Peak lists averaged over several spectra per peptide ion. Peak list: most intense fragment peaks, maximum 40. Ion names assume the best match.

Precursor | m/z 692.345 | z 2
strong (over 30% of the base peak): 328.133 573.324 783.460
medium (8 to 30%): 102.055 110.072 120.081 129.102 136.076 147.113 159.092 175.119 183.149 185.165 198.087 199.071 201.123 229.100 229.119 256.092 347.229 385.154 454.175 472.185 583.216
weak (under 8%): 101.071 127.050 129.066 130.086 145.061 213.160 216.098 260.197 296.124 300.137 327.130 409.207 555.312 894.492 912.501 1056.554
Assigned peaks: 101.071: internal-AG-CO, 102.055: immonium E, 127.050: internal-GS-H2O, 129.066: internal-AG, 129.102: y1-H2O, 130.086: y1-NH3, 145.061: internal-GS, 147.113: y1, 198.087: internal-AGS-H2O, 201.123: internal-SL, 216.098: internal-AGS, 229.100: a2, 260.197: y2, 300.137: a3, 328.133: b3, 347.229: y3, 385.154: b4, 454.175: b5-H2O, 472.185: b5, 555.312: y5-H2O, 573.324: y5, 583.216: b6-H2O, 783.460: y7, 894.492: y8-H2O, 912.501: y8, 1056.554: y10
Match: C[+39.9949]LAGSEPIPESLK
Certainty: 99%
Modified residues: cyclised carbamidomethylation on C1; Cleavages seen: 8 of 12; Order taken from the database: C1-A3, P7-I8, P9-E10

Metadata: Taxonomy: Escherichia coli. The experiment used HCD for fragmentation.